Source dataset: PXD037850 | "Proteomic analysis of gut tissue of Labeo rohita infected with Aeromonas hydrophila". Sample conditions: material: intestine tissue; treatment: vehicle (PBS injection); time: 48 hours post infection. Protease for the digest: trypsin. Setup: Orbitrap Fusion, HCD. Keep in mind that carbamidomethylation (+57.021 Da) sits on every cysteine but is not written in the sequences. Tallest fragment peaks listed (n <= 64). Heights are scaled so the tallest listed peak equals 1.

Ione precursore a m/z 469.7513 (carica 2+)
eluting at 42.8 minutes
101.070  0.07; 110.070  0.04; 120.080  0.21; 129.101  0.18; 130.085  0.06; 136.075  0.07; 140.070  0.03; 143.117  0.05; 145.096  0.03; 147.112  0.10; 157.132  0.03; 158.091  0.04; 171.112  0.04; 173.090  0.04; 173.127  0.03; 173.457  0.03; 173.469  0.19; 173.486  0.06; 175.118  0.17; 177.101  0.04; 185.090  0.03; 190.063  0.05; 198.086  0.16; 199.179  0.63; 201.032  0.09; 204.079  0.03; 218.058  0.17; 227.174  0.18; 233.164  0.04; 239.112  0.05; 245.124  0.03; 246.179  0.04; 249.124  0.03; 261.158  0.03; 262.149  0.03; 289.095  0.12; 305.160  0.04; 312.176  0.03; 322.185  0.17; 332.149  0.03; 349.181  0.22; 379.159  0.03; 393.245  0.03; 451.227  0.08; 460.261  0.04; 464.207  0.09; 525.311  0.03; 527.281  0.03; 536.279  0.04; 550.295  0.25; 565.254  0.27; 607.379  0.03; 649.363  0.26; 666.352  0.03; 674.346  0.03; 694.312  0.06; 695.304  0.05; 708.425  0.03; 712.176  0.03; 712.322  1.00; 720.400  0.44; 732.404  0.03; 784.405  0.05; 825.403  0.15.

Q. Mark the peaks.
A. immonium F 120.080 | y1-17 158.091 | y1 175.118 | a2 199.179 | b2 227.174 | IF-28 internal 233.164 | y2-17 245.124 | FT internal 249.124 | IF internal 261.158 | y2 262.149 | y3 349.181 | y4 464.207 | y5 565.254 | y6-18 694.312 | y6 712.322 | y7 825.403

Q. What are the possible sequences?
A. IIFTDSSR (prob. 99%)